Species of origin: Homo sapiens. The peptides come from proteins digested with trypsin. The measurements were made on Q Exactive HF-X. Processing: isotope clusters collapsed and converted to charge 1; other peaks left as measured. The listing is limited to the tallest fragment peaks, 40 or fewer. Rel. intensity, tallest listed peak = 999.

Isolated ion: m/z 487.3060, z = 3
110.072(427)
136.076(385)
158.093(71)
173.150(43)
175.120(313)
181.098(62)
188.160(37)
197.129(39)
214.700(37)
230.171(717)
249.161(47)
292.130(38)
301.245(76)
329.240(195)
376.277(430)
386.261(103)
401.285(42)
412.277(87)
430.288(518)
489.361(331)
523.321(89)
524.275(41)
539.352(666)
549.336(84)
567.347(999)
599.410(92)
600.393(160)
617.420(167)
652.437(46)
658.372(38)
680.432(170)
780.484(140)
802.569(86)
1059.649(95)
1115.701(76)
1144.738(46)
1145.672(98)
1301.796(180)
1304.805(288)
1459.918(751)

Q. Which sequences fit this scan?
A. (tmt)-VTHLYQLK(tmt) (prob. 99%)

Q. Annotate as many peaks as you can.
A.
376.28: y1+
489.36: y2+
617.42: y3+
780.48: y4+
329.24: b1+
430.29: b2+
567.35: b3+
680.43: b4+
599.41: y3-H2O+
600.39: y3-NH3+
412.28: b2-H2O+
549.34: b3-H2O+
301.25: a1+
539.35: a3+
652.44: a4+
1459.92: parent+
292.13: internal YQ
110.07: imm(H)
136.08: imm(Y)
230.17: tag ion

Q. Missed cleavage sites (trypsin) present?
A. Zero missed sites.

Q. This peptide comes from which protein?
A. Vacuolar protein sorting-associated protein 11 homolog (VPS11, Q9H270), residues 87 to 94.